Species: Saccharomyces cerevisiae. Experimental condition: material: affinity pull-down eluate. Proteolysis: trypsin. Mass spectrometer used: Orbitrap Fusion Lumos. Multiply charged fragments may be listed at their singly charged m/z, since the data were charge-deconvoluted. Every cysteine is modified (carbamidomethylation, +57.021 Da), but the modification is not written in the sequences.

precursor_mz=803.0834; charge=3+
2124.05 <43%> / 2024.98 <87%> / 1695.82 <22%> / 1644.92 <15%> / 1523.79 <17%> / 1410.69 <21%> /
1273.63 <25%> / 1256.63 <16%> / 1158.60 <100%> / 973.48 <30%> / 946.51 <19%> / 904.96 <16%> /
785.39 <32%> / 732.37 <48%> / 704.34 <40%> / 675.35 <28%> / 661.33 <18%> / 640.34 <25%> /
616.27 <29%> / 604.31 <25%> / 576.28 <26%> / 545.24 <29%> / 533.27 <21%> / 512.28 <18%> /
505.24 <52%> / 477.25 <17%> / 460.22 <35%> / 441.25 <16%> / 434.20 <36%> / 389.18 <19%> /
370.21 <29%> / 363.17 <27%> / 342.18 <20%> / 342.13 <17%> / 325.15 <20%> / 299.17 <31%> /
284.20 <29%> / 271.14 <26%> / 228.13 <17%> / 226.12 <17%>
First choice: GILVSELGDIHDPDTEIDSILR, fairly high
Modifications: none
Chemical formula: C104H171N27O38
Calculated mass: 2406.2278 Da
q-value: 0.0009
Peak annotations:
2124.05 <43%> y19 / 2024.98 <87%> y18 / 1695.82 <22%> y15 / 1644.92 <15%> ? / 1523.79 <17%> y13 / 1410.69 <21%> y12 /
1273.63 <25%> y11 / 1256.63 <16%> ? / 1158.60 <100%> y10 / 973.48 <30%> ? / 946.51 <19%> y8 / 904.96 <16%> y16²⁺ /
785.39 <32%> ? / 732.37 <48%> ? / 704.34 <40%> ? / 675.35 <28%> ? / 661.33 <18%> ? / 640.34 <25%> ? /
616.27 <29%> ? / 604.31 <25%> ? / 576.28 <26%> ? / 545.24 <29%> ? / 533.27 <21%> ? / 512.28 <18%> ? /
505.24 <52%> ? / 477.25 <17%> ? / 460.22 <35%> ? / 441.25 <16%> ? / 434.20 <36%> ? / 389.18 <19%> ? /
370.21 <29%> ? / 363.17 <27%> ? / 342.18 <20%> ? / 342.13 <17%> ? / 325.15 <20%> ? / 299.17 <31%> ? /
284.20 <29%> b3 / 271.14 <26%> ? / 228.13 <17%> ? / 226.12 <17%> ?